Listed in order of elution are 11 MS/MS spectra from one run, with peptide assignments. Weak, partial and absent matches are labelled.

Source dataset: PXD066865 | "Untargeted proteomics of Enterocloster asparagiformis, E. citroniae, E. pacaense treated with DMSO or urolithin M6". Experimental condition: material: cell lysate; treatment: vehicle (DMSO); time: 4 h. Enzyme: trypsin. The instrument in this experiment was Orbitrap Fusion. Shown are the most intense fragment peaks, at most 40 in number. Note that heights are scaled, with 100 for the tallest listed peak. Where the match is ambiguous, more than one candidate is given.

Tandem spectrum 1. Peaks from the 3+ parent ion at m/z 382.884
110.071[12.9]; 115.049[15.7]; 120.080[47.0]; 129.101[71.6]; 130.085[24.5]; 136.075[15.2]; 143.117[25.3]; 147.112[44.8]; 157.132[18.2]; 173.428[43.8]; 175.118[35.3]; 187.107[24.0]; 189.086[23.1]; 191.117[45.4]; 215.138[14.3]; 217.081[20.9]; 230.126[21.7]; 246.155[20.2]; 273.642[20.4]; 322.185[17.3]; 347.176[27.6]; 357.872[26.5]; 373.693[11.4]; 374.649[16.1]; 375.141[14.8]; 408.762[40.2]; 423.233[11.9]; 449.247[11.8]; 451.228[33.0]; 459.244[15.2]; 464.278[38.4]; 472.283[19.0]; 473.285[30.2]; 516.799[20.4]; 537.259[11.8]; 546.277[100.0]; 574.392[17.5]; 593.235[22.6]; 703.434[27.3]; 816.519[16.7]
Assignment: GGSEIEK(cm)LKK
Conf.: tentative, 40%
Competing matches: GGSEIEKLK(cm)K (speculative, 35%)
These differ only in where the modification sits.
Fragment matches, assuming the first: 129.101 y1-H2O; 147.112 y1; 408.762 y6 2+; 464.278 y7-H2O 2+; 473.285 y7 2+; 703.434 y5; 130.085 y1-NH3; 516.799 y8 2+; 574.392 y4; 816.519 y6; 115.049 b2

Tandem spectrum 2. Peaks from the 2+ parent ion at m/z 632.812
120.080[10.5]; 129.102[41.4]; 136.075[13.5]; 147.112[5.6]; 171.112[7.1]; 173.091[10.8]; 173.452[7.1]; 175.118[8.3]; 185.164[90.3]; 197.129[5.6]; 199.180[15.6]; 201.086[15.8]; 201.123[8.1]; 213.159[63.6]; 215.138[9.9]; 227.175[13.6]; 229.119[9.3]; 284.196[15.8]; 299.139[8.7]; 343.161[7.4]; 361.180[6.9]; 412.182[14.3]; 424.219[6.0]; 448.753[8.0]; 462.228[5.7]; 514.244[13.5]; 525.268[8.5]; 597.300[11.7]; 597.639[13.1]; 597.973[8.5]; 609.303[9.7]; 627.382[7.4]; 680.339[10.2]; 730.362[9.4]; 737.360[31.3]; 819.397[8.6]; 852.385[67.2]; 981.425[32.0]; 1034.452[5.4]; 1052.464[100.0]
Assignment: IVAEN(deam)GAFTGER
Conf.: firm, 99%
Fragment matches: 1052.464 y10; 185.164 a2; 852.385 y8; 213.159 b2; 981.425 y9; 737.360 y7; 201.086 int(AE); 284.196 b3; 173.091 int(AE-CO); 120.080 immonium F; 680.339 y6; 609.303 y5; 175.118 y1; 171.112 int(VA); 361.180 y3; 462.228 y4; 1034.452 y10-H2O

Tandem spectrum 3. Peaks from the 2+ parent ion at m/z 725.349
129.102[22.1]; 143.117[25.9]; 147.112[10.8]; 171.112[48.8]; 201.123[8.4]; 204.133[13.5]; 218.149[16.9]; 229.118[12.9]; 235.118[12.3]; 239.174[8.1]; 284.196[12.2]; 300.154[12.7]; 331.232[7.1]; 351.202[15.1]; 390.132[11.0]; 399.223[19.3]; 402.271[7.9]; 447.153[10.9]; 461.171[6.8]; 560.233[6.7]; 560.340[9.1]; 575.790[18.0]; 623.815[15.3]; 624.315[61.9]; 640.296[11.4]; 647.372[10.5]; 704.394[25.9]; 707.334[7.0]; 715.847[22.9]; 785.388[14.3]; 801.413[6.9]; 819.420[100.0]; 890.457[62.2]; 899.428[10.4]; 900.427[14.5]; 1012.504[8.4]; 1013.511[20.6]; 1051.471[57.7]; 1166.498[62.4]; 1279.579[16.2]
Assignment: VALDC[+58.0055]AN[+0.9840]GSASAIAK
Conf.: good, 90%
Fragment matches: 819.420 y9; 1166.498 y12; 890.457 y10; 1051.471 y11; 171.112 b2; 143.117 a2; 704.394 y8; 129.102 y1-H2O; 399.223 b4; 218.149 y2; 1279.579 y13; 229.118 int(LD); 300.154 int(ALD); 284.196 b3; 640.296 y13 2+; 390.132 int(LDC[+58.0055]); 147.112 y1; 647.372 y7; 560.340 y6; 201.123 y2-NH3; 402.271 y4; 331.232 y3; 801.413 y9-H2O; 461.171 int(ALDC[+58.0055]); 560.233 b5

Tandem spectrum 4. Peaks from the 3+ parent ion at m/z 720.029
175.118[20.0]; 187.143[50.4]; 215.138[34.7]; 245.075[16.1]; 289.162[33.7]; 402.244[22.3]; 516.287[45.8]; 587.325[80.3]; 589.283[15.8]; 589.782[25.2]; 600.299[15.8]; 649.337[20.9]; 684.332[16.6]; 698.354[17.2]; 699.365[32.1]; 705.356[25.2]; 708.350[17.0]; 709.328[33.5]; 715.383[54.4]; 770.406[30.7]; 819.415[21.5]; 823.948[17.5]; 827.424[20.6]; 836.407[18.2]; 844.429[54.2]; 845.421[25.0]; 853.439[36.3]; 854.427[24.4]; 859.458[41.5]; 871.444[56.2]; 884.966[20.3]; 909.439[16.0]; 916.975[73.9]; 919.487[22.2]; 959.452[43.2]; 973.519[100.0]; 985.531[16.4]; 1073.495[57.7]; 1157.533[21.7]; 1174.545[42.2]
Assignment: GEIK(cm)NVATLTNDEQANINR
Conf.: tentative, 45%
Fragment matches: 587.325 y5; 1073.495 y9; 871.444 b8; 715.383 y6; 844.429 y7; 187.143 int(TL-CO); 516.287 y4; 959.452 y8; 1174.545 y10; 853.439 b8-H2O; 215.138 int(TL); 289.162 y2; 699.365 b6; 770.406 b7; 854.427 b8-NH3; 402.244 y3; 175.118 y1; 698.354 y6-NH3; 245.075 int(DE); 600.299 b5

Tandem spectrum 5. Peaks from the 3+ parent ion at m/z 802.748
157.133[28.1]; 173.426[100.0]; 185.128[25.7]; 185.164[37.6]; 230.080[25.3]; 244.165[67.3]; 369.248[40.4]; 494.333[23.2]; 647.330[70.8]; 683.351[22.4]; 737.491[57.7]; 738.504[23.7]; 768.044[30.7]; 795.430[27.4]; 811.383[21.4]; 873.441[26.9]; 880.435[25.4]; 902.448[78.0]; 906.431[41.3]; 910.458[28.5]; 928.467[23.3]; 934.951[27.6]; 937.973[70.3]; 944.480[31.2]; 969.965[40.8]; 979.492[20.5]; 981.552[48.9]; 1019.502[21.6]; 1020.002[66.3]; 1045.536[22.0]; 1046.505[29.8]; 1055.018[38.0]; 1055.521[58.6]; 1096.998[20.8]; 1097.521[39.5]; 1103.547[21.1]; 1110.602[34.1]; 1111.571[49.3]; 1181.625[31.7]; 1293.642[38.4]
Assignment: TKDFGVYVGEQAEDEPAVLLPK picked at isotope +1
Conf.: good, 90%
Fragment matches: 244.165 y2; 737.491 y7; 981.552 y9; 369.248 y7 2+; 1110.602 y10; 1181.625 y11; 910.458 b8; 494.333 int(PAVLL); 811.383 b7

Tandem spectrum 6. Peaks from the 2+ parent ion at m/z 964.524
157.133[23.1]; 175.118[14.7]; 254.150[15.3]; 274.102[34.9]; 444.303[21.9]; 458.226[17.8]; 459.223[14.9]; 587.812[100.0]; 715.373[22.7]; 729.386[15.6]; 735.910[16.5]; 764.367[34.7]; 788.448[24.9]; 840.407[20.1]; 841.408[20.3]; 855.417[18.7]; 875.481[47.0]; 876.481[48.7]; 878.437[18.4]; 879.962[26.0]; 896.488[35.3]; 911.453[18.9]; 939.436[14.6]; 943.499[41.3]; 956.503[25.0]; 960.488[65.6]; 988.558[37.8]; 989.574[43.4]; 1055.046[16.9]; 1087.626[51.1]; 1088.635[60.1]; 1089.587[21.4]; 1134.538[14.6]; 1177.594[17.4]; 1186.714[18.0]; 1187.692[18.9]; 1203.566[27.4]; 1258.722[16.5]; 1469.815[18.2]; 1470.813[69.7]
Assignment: ALSADPDAVVISGGSDVLIK picked at isotope +1
Conf.: good, 90%
Fragment matches: 1470.813 y15 iso1; 1088.635 y11 iso1; 1087.626 y11; 876.481 y9 iso1; 875.481 y9; 988.558 y10; 274.102 int(SAD); 788.448 y8; 157.133 a2; 841.408 b9 iso1; 840.407 b9; 1469.815 y15; 1186.714 y12; 458.226 b5; 254.150 b3-H2O

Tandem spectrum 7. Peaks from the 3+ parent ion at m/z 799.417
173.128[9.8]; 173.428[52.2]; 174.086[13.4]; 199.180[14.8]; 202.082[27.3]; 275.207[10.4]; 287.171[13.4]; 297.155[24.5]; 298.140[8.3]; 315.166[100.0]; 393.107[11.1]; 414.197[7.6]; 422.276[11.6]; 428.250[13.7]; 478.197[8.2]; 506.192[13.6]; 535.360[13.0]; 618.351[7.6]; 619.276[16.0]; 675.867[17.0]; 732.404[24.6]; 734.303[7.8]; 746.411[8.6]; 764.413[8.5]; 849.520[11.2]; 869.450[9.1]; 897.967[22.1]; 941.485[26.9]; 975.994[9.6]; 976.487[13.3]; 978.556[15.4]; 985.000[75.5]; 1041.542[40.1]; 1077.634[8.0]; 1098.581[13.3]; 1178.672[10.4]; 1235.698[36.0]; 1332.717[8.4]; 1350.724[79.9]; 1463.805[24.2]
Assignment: NSLISSGC[+58.0055]ILN[+0.9840]GTVENSILFKK
Conf.: good, 90%
Fragment matches: 315.166 b3; 1350.724 y12; 985.000 y18 2+; 1041.542 y19 2+; 1235.698 y11; 202.082 b2; 941.485 y17 2+; 732.404 y13 2+; 297.155 b3-H2O; 1463.805 y13; 897.967 y16 2+; 675.867 y12 2+; 978.556 y8; 428.250 b4; 174.086 a2; 287.171 a3; 976.487 y18-NH3 2+; 535.360 y4; 422.276 y3; 849.520 y7; 393.107 int(SSGC[+58.0055]); 275.207 y2; 1178.672 y10; 975.994 y18-H2O 2+; 869.450 y15 2+; 1332.717 y12-H2O; 298.140 b3-NH3; 1077.634 y9; 618.351 y11 2+

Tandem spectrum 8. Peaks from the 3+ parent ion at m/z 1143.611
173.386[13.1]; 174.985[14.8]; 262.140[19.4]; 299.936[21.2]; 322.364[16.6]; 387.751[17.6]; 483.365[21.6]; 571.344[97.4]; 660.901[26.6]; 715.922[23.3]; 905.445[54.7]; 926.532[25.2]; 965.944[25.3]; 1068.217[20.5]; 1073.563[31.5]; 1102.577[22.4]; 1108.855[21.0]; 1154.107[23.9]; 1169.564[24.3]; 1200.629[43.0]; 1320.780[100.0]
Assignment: AYRDQLGTPVVSEFTDTVQPLALNQLPIVDK picked at isotope +1
Conf.: tentative, 60%
Fragment matches: 1320.780 y12; 571.344 y5; 905.445 b8; 1200.629 b11; 660.901 y12 2+; 926.532 y8; 715.922 y13-H2O 2+; 262.140 y2

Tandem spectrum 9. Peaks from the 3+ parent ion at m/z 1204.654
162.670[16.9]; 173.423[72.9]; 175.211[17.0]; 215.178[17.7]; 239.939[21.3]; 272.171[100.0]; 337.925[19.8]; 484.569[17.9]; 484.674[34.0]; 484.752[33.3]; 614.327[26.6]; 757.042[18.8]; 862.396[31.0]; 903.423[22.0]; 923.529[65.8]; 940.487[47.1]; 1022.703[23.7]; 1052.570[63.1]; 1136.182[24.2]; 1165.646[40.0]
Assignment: VRPQGLSSDPVEGLDVSILQNQLLEPVLGIGDPR picked at isotope +1
Conf.: tentative, 60%
Fragment matches: 272.171 y2; 923.529 y9; 1052.570 y10; 940.487 b9; 1165.646 y11; 614.327 y6

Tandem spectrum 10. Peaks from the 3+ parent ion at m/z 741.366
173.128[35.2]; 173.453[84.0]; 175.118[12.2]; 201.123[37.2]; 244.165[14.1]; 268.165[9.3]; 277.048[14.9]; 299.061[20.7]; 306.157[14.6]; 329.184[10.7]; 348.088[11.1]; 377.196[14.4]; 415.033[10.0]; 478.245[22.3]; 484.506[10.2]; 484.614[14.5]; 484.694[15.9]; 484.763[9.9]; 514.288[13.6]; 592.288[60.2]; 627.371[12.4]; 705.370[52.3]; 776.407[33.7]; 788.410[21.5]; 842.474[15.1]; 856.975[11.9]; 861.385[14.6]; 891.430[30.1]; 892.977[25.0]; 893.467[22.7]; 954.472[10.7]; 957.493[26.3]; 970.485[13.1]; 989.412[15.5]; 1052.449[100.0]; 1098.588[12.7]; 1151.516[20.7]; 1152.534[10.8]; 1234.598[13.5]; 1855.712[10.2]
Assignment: TVLEALNTDLVC[+58.0055]DAINTAMR picked at isotope +1
Conf.: good, 90%
Fragment matches: 1052.449 y9; 592.288 y5; 705.370 y6; 201.123 b2; 173.128 a2; 776.407 y7; 891.430 y8; 957.493 b9; 478.245 y4; 1151.516 y10; 277.048 int(C[+58.0055]D); 306.157 y2; 377.196 y3; 514.288 b5; 627.371 b6; 175.118 y1; 348.088 int(C[+58.0055]DA); 329.184 int(LNT)

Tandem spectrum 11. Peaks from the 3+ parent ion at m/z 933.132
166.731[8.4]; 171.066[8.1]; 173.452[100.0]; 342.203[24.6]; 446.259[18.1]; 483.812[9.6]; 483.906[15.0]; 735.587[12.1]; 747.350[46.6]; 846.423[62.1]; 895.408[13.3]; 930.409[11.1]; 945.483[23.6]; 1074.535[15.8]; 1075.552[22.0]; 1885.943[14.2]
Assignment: ILDLPFLFDSAEQAYEVVN(deam)GEIGEK
Conf.: good, 85%
Fragment matches: 846.423 y8; 747.350 y7; 342.203 b3; 945.483 y9; 446.259 y4; 1074.535 y10